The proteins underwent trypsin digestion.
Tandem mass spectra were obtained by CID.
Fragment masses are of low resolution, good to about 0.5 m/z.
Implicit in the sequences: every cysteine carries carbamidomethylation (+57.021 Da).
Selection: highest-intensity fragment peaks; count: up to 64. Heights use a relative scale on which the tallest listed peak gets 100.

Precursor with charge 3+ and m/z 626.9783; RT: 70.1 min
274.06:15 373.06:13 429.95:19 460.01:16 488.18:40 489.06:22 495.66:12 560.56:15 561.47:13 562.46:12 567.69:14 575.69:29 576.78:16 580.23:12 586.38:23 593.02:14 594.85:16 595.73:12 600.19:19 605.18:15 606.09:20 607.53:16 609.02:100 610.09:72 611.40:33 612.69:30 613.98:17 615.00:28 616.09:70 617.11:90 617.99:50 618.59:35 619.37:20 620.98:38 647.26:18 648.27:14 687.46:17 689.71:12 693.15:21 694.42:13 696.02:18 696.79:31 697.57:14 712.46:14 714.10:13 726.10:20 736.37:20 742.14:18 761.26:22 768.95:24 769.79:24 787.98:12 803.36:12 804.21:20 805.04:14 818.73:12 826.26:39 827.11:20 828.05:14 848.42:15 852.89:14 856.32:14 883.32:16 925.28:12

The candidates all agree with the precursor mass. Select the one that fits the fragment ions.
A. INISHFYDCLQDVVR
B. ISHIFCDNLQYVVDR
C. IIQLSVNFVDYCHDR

Choice A, INISHFYDCLQDVVR.

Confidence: 0.99
Annotation:
274.06 → y2+
373.06 → y3+
488.18 → y4+
495.66 → b8++
616.09 → y5+
620.98 → prec-H2O+++
696.79 → b11++
712.46 → b6+
803.36 → b13++
826.26 → y13++
852.89 → b14++